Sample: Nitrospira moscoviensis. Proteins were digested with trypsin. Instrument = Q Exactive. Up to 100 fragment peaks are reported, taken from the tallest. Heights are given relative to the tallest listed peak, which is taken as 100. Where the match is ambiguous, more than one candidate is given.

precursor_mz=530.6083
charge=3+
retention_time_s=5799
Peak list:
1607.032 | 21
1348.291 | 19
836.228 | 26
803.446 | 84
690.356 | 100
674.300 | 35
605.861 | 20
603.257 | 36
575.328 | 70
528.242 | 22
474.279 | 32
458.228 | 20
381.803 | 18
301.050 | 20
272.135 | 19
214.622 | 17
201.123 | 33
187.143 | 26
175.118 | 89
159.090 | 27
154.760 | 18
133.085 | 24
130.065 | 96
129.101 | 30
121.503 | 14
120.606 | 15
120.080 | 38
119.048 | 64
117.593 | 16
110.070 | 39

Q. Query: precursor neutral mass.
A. With 1.00728 as the proton mass, (m/z − 1.00728) × 3 = 1588.803 Da.

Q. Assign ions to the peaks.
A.
175.118 → y1 +R
474.279 → y3 +WI
575.328 → y4 +T
690.356 → y5 +D
803.446 → y6 +L
603.257 → b6
674.300 → b7 +A
159.090 → Imm-W

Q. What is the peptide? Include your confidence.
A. M[Oxidation]NGGINALLDTWIR - 0.99

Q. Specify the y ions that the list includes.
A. y1, y3, y4, y5 and y6.

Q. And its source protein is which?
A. Putative Nitrite oxidoreductase, alpha subunit (NITMOv2_4033, A0A0K2GIJ5), residues 242 to 255 (other genes whose proteins hold it: 3).

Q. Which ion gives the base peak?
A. m/z 690.356 is identified as y5, representing the last 5 residues (DTWIR), charge 1+.